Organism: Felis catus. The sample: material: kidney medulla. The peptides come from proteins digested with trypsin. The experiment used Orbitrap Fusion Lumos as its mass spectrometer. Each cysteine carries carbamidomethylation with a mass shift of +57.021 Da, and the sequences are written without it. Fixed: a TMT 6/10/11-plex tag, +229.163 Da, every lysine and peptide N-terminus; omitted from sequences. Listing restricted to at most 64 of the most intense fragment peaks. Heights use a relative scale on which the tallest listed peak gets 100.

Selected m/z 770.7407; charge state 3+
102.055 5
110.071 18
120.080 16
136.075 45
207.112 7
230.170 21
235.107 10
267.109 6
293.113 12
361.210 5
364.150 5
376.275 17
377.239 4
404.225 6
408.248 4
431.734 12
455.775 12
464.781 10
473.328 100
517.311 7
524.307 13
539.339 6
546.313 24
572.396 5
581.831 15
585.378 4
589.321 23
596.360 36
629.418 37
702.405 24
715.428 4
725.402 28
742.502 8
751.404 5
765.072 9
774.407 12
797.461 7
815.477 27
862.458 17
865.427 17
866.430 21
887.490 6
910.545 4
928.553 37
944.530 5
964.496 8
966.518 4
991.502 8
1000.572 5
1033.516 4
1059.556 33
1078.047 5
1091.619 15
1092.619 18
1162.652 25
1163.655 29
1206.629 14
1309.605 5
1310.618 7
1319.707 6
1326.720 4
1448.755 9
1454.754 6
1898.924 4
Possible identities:
#1 MLDLLEDFLEHEGYK [0.99]
Modifications: only the fixed ones; Chemical formula: C100[13C]8H166N20[15N]2O31S; Calculated mass: 2309.2019 Da; Error: -0.7 ppm; Share of listed intensity explained: 38%; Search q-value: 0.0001; Source protein: DNA helicase (CHD4, A0ABI7Y6I7); Position in protein: 1078-1092; Species: Felis catus; Precursor neutral mass: 2309.200 Da; Order taken from the database: L2-D3, L5-E6
Explained peaks:
102.055 5 imm. E
110.071 18 imm. H
120.080 16 imm. F
136.075 45 imm. Y
207.112 7 n/a
230.170 21 cleaved tag
235.107 10 n/a
267.109 6 n/a
293.113 12 n/a
361.210 5 b1
364.150 5 n/a
376.275 17 y1
377.239 4 n/a
404.225 6 n/a
408.248 4 n/a
431.734 12 y5²⁺
455.775 12 n/a
464.781 10 n/a
473.328 100 n/a
517.311 7 n/a
524.307 13 n/a
539.339 6 y2
546.313 24 n/a
572.396 5 n/a
581.831 15 n/a
585.378 4 n/a
589.321 23 b3
596.360 36 y3
629.418 37 n/a
702.405 24 b4
715.428 4 n/a
725.402 28 y4
742.502 8 n/a
751.404 5 n/a
765.072 9 p-NH3³⁺
774.407 12 n/a
797.461 7 n/a
815.477 27 n/a
862.458 17 y5
865.427 17 n/a
866.430 21 n/a
887.490 6 n/a
910.545 4 n/a
928.553 37 n/a
944.530 5 b6
964.496 8 n/a
966.518 4 n/a
991.502 8 y6
1000.572 5 n/a
1033.516 4 n/a
1059.556 33 b7
1078.047 5 n/a
1091.619 15 n/a
1092.619 18 n/a
1162.652 25 n/a
1163.655 29 n/a
1206.629 14 b8
1309.605 5 n/a
1310.618 7 n/a
1319.707 6 b9
1326.720 4 n/a
1448.755 9 b10
1454.754 6 n/a
1898.924 4 n/a